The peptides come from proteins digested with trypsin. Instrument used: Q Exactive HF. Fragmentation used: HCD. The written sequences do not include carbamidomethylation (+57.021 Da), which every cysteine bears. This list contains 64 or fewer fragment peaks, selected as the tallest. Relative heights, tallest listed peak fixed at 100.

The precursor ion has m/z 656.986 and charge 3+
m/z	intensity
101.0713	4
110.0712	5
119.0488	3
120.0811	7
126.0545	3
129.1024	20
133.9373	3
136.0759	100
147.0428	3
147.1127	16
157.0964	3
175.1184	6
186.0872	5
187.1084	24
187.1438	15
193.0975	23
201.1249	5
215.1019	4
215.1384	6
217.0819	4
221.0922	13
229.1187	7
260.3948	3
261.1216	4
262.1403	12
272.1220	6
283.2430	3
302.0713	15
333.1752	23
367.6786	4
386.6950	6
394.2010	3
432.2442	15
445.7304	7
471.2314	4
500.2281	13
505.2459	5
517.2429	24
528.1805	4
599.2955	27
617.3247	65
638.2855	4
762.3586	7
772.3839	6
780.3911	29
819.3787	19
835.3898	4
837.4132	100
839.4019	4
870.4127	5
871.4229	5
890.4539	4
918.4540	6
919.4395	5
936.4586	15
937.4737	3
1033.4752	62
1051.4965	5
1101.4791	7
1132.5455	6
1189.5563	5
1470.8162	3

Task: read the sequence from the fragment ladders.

Precursor m/z 656.986, charge 3+, neutral mass 1967.936 Da.

Starting from water plus a proton (19.018), the y series reads from the C-terminus:
y1 147.1127: +128.0949 = K
y2 262.1403: +115.0276 = D
y3 333.1752: +71.0349 = A
y4 432.2442: +99.0690 = V
y6 617.3247: +185.0805 = a gap, perhaps A + N, or G + Q
y7 780.3911: +163.0664 = Y
y8 837.4132: +57.0221 = G
y10 1051.4965: +214.0833 = a gap, perhaps D + V
Remainder from the last y ion to MH+: 917.45 = an unread stretch

With a proton (1.007) as the starting point, the b ladder from the N-terminus reads:
b2 221.0922: +220.0849 = a gap, perhaps G + Y
b(n) 500.2281: +279.1359 = an unread stretch
b(n) 599.2955: +99.0674 = V
b(n) 762.3586: +163.0631 = Y
b(n) 819.3787: +57.0201 = G
b(n) 918.4540: +99.0753 = V
b(n) 1033.4752: +115.0212 = D
b(n) 1132.5455: +99.0703 = V
b(n) 1189.5563: +57.0108 = G

So far the sequence reads <220.0849><279.1359>VYGVDVGY<185.0805>VADK, with masses in place of the unread parts.

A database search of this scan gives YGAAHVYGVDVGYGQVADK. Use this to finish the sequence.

220.0849 = YG (calculated 220.085)
279.1359 = AAH (calculated 279.133)
185.0805 = GQ (calculated 185.080)
Its calculated mass is 1967.938 Da, and the precursor gives 1967.936.

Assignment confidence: 0.99
Assignments:
147.1127: y1
262.1403: y2
333.1752: y3
432.2442: y4
617.3247: y6
780.3911: y7
837.4132: y8
1051.4965: y10
221.0922: b2
500.2281: b5
599.2955: b6
762.3586: b7
819.3787: b8
918.4540: b9
1033.4752: b10
517.2429: b10++
1132.5455: b11
1189.5563: b12
129.1024: y1-H2O
919.4395: y9-NH3
193.0975: a2
890.4539: a9
157.0964: int(GV)
186.0872: int(GQ)
187.1084: int(VD-CO)
215.1019: int(VD)
272.1220: int(GVD)
101.0713: immonium Q
110.0712: immonium H
136.0759: immonium Y